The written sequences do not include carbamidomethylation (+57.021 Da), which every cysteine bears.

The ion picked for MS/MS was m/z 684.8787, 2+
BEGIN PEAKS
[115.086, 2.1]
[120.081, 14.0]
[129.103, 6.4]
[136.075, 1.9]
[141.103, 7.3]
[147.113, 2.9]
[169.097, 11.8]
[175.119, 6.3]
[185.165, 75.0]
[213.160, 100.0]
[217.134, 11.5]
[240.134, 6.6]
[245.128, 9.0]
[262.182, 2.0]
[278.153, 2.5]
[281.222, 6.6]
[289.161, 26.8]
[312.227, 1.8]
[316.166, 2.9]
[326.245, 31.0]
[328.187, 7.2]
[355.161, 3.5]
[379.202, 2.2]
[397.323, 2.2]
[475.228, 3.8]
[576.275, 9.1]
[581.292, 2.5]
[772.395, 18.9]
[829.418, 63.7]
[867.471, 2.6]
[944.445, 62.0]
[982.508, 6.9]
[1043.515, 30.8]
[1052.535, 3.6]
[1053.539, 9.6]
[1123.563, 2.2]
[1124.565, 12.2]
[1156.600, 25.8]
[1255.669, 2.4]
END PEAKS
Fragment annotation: 175.119: y1 +R, 289.161: y3 +GG, 475.228: y5 +AD, 576.275: y6 +T, 772.395: y8 +PV, 829.418: y9 +G, 944.445: y10 +D, 1043.515: y11 +V, 1156.600: y12 +L, 1255.669: y13 +V, 213.160: b2 +IV, 326.245: b3 +L, 185.165: a2, 312.227: internal VLV, 328.187: internal LVD
Ranking:
#1 IVLVDGPVTADGGR	near certain
Chemical formula: C59H101N17O20
Calculated mass: 1367.7409 Da
Mass error: +1.4 ppm
Explained intensity: 77%
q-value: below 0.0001
Observed mass: 1367.743 Da
Probable second peptide in the scan: FPAADATLTTTMK, charge 2, m/z 684.35; its peaks: 147.113: y1, 245.128: b2, 278.153: y2, 316.166: b3, 379.202: y3, 1052.535: y10, 1123.563: y11

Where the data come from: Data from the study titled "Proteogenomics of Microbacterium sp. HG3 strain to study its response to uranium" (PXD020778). Taxonomy: Microbacterium sp. The sample: strain: HG3. The sample was digested using trypsin. Data acquired on Q Exactive HF.